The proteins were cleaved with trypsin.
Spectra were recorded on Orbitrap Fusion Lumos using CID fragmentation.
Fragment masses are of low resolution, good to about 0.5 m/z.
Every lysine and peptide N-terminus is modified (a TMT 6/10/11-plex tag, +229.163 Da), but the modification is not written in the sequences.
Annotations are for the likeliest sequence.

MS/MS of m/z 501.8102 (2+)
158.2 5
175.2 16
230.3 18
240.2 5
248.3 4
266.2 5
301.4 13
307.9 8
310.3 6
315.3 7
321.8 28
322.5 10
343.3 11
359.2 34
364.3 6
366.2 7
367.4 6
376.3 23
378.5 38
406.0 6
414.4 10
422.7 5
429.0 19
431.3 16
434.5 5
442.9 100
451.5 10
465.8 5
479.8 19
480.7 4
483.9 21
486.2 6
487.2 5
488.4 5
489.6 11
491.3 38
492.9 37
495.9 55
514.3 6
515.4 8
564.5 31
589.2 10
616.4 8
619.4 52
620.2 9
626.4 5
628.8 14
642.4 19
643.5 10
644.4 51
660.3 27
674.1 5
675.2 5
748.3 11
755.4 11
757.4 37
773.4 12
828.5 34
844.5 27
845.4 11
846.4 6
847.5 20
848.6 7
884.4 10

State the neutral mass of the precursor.
1001.606 Da, the result of (m/z minus 1.00728) times 2.

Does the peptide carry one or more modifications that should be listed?
No modifications to list.

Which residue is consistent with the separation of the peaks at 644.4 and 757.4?
The step is 113.0; leucine or isoleucine (L/I) has residue mass 113.1 and matches it.

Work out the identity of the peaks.
- 175.2: y1 +R
- 359.2: y3 +LA
- 589.2: y5 +TE
- 660.3: y6 +A
- 343.3: b1 +L
- 414.4: b2 +A
- 515.4: b3 +T
- 644.4: b4 +E
- 757.4: b5 +L
- 828.5: b6 +A
- 158.2: y1-NH3
- 642.4: y6-H2O
- 626.4: b4-H2O
- 315.3: a1
- 492.9: prec-H2O^2+
- 643.5: y6-H2O isotope

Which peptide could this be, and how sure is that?
LATELAR
Conf.: almost certain, 98%

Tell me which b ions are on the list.
b1, b2, b3, b4, b5 and b6.

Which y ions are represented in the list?
y1, y3, y5 and y6.

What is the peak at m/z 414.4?
The peak at m/z 414.4 is b2: the first 2 residues (LA), charge 1+.